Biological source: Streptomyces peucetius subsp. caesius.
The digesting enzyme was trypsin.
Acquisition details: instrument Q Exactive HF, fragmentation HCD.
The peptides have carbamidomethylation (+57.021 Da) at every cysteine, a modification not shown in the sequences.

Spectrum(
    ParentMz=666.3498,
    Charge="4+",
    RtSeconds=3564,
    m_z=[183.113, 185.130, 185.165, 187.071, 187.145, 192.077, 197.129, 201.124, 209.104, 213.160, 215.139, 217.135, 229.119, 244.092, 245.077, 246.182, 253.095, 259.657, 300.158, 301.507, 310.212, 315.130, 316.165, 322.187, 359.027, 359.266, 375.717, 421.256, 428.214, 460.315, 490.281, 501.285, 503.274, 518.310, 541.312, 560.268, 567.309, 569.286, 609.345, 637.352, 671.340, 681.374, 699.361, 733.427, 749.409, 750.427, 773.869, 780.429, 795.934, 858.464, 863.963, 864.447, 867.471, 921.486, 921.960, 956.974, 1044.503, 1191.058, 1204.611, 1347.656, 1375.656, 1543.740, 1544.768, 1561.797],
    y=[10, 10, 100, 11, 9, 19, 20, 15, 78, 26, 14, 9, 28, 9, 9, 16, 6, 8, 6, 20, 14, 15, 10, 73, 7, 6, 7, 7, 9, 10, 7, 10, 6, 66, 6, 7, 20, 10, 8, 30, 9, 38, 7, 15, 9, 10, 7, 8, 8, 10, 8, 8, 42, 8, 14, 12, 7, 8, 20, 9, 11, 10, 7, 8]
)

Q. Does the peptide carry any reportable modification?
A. No, nothing to report.

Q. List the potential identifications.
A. AHIPAFLADETPRNYVSVYPFVR
How sure: very strong

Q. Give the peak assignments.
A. 209.104 (b2), 259.657 (y4++), 300.158 (int LAD), 316.165 (int PAF), 322.187 (b3), 375.717 (b7++), 421.256 (y3), 490.281 (b5), 501.285 (y4-NH3), 518.310 (y4), 637.352 (b6), 681.374 (y5), 750.427 (b7), 780.429 (y6), 863.963 (y14++), 864.447 (y22+++), 867.471 (y7), 956.974 (y16++)

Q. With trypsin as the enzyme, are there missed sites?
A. The missed-cleavage count is 1, with no cut after R13.